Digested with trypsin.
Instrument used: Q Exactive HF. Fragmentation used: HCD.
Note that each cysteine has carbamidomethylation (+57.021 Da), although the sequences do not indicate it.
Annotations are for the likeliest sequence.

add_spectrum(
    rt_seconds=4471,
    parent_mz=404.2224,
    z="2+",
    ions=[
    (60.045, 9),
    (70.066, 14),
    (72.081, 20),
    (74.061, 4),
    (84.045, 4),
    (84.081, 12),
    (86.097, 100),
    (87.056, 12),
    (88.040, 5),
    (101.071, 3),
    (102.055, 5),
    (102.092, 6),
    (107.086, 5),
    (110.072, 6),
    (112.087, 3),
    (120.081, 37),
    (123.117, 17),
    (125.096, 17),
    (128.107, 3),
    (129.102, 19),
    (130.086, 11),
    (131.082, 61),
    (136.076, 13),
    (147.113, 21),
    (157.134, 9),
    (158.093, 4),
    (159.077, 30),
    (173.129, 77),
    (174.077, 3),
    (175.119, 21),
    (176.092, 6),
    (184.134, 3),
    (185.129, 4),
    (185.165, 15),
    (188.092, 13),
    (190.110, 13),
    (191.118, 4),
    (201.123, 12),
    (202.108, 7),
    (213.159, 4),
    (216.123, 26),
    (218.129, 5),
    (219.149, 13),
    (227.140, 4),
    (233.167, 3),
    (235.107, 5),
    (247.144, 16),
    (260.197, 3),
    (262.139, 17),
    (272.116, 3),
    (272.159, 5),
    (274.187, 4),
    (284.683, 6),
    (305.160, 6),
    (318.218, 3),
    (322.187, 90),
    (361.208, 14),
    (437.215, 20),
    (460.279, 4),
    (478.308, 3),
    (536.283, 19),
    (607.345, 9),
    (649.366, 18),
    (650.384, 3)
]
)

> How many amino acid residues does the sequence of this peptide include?
Residue count: 7.

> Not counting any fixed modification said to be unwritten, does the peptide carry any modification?
No modifications to list.

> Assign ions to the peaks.
a1 60.045 | imm(V) 72.081 | imm(L/I) 86.097 | imm(D) 88.040 | imm(R-NH3) 112.087 | imm(F) 120.081 | a2 131.082 | internal-AL-CO 157.134 | y1-NH3 158.093 | b2 159.077 | y1 175.119 | internal-AL 185.129 | internal-LV-CO 185.165 | internal-LV 213.159 | b3 272.159 | y2-NH3 305.160 | y2 322.187 | y3 437.215 | y4 536.283 | y5 649.366

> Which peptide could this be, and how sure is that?
SALVDFR
Certainty: firm

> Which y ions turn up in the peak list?
y1, y2, y3, y4 and y5.

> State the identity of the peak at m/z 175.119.
m/z 175.119 is y1: the last residue (R), charge 1+.